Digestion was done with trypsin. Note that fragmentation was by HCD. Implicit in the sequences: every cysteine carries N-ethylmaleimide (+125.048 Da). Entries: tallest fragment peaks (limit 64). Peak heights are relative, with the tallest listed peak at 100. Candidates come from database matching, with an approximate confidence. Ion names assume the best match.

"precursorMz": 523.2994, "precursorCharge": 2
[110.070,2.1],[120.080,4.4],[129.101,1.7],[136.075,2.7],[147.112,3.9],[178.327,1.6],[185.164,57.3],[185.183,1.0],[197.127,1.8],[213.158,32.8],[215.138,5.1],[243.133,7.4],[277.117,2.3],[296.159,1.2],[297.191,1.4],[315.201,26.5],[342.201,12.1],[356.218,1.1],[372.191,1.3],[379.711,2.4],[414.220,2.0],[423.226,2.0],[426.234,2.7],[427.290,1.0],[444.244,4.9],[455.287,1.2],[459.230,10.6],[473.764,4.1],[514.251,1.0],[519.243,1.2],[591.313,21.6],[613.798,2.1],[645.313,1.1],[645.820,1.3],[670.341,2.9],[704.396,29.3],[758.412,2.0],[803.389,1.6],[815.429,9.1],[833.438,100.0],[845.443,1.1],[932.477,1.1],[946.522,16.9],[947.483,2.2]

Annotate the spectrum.
833.438,y(7)+
185.164,a(2)+
213.158,b(2)+
704.396,y(6)+
315.201,y(3)+
591.313,y(5)+
946.522,y(8)+
342.201,b(3)+
815.429,y(7)-H2O+
243.133,int(LE)
215.138,int(LE-CO)
444.244,y(4)+
120.080,imm F
473.764,y(8)++
147.112,y(1)+
426.234,y(4)-H2O+
277.117,int(FE)
129.101,y(1)-H2O+
297.191,y(3)-H2O+
455.287,b(4)+
519.243,int(EIFE)
296.159,y(5)++
356.218,int(LEI)
427.290,a(4)+

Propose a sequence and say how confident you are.
VLEIFEPAK
Reliability: very high, 99%

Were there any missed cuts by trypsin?
No site was missed.

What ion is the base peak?
m/z 833.438 is assigned as y(7)+, that is, the last 7 residues (EIFEPAK), charge 1+.

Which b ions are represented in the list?
b2, b3 and b4.